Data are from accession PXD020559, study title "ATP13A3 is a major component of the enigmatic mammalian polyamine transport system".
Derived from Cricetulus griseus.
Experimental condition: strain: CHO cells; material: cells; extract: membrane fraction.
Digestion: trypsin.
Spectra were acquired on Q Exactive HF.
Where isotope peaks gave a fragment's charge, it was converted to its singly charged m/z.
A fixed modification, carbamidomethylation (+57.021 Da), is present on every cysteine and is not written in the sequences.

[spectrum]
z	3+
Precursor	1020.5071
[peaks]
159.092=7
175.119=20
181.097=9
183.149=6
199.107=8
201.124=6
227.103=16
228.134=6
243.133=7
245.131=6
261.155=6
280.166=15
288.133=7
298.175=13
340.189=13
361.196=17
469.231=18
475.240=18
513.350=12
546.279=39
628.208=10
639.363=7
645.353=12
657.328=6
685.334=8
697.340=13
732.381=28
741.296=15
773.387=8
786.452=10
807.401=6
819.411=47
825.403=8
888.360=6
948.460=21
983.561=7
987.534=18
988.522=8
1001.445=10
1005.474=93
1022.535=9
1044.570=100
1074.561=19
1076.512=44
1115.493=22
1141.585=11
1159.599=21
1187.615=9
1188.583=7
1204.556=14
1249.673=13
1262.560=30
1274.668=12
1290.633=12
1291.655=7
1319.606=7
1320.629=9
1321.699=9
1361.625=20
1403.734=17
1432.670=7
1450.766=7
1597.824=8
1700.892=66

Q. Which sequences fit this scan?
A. LITWYNPLSAPELELDQAGESSVANWR 99%

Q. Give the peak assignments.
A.
  1005.474 y9
  819.411 y7
  1076.512 y10
  546.279 y4
  732.381 y6
  1159.599 b10
  948.460 y8
  175.119 y1
  475.240 y3
  469.231 internal PELE
  361.196 y2
  280.166 internal PLS-H2O
  1204.556 y11
  298.175 internal PLS
  697.340 internal PELELD
  340.189 internal PEL
  645.353 y5
  1141.585 b10-H2O
  773.387 b6-H2O
  1432.670 y13
  1319.606 y12
  159.092 Imm-W

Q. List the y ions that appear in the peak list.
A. y1, y2, y3, y4, y5, y6, y7, y8, y9, y10, y11, y12 and y13.

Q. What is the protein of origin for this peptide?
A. Phosphatidylinositol 4-kinase alpha (Pi4ka, A0A8C2LZB0), residues 1499 to 1525; number of other genes with the same peptide: 2.